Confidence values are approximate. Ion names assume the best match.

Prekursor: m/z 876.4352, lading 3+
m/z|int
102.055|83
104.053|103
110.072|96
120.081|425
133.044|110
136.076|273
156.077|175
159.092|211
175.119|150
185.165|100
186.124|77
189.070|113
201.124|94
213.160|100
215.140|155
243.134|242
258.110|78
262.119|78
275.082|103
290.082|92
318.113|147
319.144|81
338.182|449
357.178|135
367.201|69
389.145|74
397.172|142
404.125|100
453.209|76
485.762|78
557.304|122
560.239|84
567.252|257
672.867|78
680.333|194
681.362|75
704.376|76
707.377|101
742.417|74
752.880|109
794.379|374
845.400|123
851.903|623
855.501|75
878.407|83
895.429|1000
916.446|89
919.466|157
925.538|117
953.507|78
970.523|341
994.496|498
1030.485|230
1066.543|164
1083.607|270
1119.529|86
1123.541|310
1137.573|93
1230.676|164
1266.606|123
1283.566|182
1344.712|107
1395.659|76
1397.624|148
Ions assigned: 175.119 y1 +R; 338.182 y2 +Y; 453.209 y3 +D; 567.252 y4 +N; 680.333 y5 +L; 794.379 y6 +N; 895.429 y7 +T; 994.496 y8 +V; 1123.541 y9 +E; 1283.566 y10 +C[Carbamidomethyl]; 1397.624 y11 +N; 243.134 b2 +LE; 357.178 b3 +N; 742.417 b6 +LK[Carbamidomethyl]S; 855.501 b7 +L; 970.523 b8 +D; 485.762 b8^2; 1083.607 b9 +L; 1230.676 b10 +F; 1344.712 b11 +N; 672.867 b11^2; 752.880 b12^2 +C[Carbamidomethyl]; 878.407 y7-NH3; 953.507 b8-NH3; 215.140 a2; 201.124 internal SL; 262.119 internal FN; 275.082 internal NC[Carbamidomethyl]; 290.082 internal C[Carbamidomethyl]E; 404.125 internal NC[Carbamidomethyl]E; 102.055 Imm-E; 120.081 Imm-F; 133.044 Imm-C(cam); 136.076 Imm-Y
Candidates, best first:
1) LENLK[Carbamidomethyl]SLDLFNC[Carbamidomethyl]EVTNLNDYR (confidence 0.40)

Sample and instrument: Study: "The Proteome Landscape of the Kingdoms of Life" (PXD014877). Experimental condition: organism: Gallus gallus; fraction: high-pH fraction 7. Digestion enzyme: trypsin. Instrument used: Q Exactive. Fragmentation used: HCD.